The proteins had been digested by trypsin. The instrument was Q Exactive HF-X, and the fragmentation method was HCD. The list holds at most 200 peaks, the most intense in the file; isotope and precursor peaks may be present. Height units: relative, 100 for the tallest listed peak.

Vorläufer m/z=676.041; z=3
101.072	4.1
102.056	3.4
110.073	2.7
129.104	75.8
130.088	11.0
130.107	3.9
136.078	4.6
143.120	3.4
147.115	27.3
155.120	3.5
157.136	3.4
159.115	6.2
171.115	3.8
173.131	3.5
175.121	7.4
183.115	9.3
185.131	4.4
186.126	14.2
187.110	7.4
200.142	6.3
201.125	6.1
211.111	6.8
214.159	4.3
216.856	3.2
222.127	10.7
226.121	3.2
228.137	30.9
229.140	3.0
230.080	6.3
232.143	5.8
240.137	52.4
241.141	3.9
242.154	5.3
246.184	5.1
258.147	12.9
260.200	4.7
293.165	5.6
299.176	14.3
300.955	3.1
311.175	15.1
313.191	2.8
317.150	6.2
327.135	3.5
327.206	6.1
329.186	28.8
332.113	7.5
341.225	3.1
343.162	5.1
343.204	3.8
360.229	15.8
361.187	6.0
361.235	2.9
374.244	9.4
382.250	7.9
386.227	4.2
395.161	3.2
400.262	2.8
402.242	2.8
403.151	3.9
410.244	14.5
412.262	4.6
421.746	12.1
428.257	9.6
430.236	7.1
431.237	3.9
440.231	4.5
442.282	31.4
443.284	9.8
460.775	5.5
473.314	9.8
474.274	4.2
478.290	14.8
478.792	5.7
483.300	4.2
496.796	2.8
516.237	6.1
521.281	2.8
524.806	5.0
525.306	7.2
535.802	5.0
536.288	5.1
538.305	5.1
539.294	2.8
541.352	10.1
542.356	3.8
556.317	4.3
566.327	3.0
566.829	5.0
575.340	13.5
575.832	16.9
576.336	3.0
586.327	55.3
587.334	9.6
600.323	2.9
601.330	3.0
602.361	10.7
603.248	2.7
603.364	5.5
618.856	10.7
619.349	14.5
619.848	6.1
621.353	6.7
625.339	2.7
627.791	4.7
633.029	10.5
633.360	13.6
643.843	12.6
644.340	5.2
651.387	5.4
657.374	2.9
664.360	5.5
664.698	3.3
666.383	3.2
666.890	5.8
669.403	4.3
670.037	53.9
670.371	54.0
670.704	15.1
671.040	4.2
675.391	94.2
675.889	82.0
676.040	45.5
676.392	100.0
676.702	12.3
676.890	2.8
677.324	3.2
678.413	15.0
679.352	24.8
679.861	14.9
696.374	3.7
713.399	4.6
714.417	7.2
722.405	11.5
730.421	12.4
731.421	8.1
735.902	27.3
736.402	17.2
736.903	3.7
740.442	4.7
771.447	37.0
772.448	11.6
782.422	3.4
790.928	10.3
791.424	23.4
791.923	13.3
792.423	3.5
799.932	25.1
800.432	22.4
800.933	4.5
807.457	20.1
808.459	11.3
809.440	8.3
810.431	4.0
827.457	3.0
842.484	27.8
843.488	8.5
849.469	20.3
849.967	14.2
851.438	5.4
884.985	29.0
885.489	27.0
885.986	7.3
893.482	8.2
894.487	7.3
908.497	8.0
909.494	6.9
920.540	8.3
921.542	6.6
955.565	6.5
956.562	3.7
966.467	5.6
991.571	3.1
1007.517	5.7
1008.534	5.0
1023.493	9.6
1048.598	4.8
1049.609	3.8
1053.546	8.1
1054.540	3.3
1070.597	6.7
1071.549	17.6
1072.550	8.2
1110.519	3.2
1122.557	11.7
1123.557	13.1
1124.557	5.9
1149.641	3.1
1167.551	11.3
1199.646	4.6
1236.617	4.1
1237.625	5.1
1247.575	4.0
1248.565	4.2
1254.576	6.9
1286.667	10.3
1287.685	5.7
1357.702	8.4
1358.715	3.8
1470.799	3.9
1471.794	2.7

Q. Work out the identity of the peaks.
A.
* 147.115 = y1 +K
* 260.200 = y2 +I
* 374.244 = y3 +N
* 586.327 = y5 +PD
* 714.417 = y6 +K
* 771.447 = y7 +G
* 386.227 = y7^2+
* 842.484 = y8 +A
* 421.746 = y8^2+
* 955.565 = y9 +L
* 478.290 = y9^2+
* 1070.597 = y10 +D
* 535.802 = y10^2+
* 1199.646 = y11 +E
* 600.323 = y11^2+
* 1286.667 = y12 +S
* 643.843 = y12^2+
* 1357.702 = y13 +A
* 1470.799 = y14 +L
* 735.902 = y14^2+
* 799.932 = y15^2+ +Q
* 849.469 = y16^2+ +V
* 884.985 = y17^2+ +A
* 633.029 = y18^3+ +K
* 258.147 = b2 +EK
* 329.186 = b3 +A
* 428.257 = b4 +V
* 556.317 = b5 +Q
* 669.403 = b6 +L
* 740.442 = b7 +A
* 1071.549 = b10 +SED
* 129.104 = y1-H2O
* 130.088 = y1-NH3
* 790.928 = y15-H2O^2+
* 791.424 = y15-NH3^2+
* 240.137 = b2-H2O
* 311.175 = b3-H2O
* 410.244 = b4-H2O
* 538.305 = b5-H2O
* 539.294 = b5-NH3
* 651.387 = b6-H2O
* 102.056 = a1
* 400.262 = a4
* 670.037 = p-H2O^3+
* 676.040 = p^3+
* 143.120 = int(AV-CO)
* 157.136 = int(LA-CO)
* 171.115 = int(AV)
* 185.131 = int(LA)
* 186.126 = int(GK)
* 200.142 = int(KA)
* 214.159 = int(QL-CO)
* 228.137 = int(VQ)
* 230.080 = int(DN)
* 242.154 = int(QL)
* 299.176 = int(AVQ)
* 313.191 = int(QLA)
* 327.135 = int(PDN)
* 332.113 = int(SED)
* 341.225 = int(VQL)
* 403.151 = int(ASED)
* 412.262 = int(AVQL)
* 101.072 = immonium Q
* 130.107 = y1-H2O iso1
* 229.140 = int(VQ) iso1
* 241.141 = b2-H2O iso1
* 478.792 = y9^2+ iso1
* 587.334 = y5 iso1
* 633.360 = y18^3+ iso1
* 644.340 = y12^2+ iso1
* 670.371 = p-H2O^3+ iso1
* 670.704 = p-H2O^3+ iso2
* 671.040 = p-H2O^3+ iso3
* 736.402 = y14^2+ iso1
* 736.903 = y14^2+ iso2
* 772.448 = y7 iso1
* 791.923 = y15-NH3^2+ iso1
* 792.423 = y15-NH3^2+ iso2
* 800.432 = y15^2+ iso1
* 800.933 = y15^2+ iso2
* 843.488 = y8 iso1
* 849.967 = y16^2+ iso1
* 885.489 = y17^2+ iso1
* 885.986 = y17^2+ iso2
* 956.562 = y9 iso1
* 1072.550 = b10 iso1
* 1358.715 = y13 iso1
* 1471.794 = y14 iso1

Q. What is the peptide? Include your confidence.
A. EKAVQLASEDLAGKPDNIK 99%
Looks chimeric with: ISTGAIEHVPVAR, charge 2, m/z 675.39; its peaks: y1 175.121, b2 201.125, b5 430.236, y4 442.282, y5 541.352, y6 678.413, y7 807.457, b9 908.497, y8 920.540, y10 1048.598